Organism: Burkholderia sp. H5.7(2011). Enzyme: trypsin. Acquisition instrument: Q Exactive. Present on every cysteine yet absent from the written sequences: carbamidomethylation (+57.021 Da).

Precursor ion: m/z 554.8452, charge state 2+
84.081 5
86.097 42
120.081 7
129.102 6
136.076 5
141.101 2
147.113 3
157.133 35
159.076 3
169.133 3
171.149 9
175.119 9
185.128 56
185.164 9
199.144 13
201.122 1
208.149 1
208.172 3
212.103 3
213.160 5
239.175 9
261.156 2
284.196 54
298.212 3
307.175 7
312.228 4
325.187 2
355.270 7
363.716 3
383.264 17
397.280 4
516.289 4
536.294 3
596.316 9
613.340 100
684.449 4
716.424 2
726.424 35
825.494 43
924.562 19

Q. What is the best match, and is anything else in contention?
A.
#1 ALVVIPNLNR (99%)

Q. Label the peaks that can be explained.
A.
86.097	imm L/I
157.133	a2
171.149	internal VV-CO
175.119	y1
185.128	b2
185.164	internal LV-CO
199.144	internal VV
212.103	internal PN
213.160	internal LV
284.196	b3
307.175	y5(2+)
312.228	internal LVV
325.187	internal IPN
355.270	a4
363.716	y6(2+)
383.264	b4
516.289	y4
596.316	y5-NH3
613.340	y5
726.424	y6
825.494	y7
924.562	y8

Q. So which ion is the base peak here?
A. m/z 613.340 is identified as y5, representing the last 5 residues (PNLNR), charge 1+.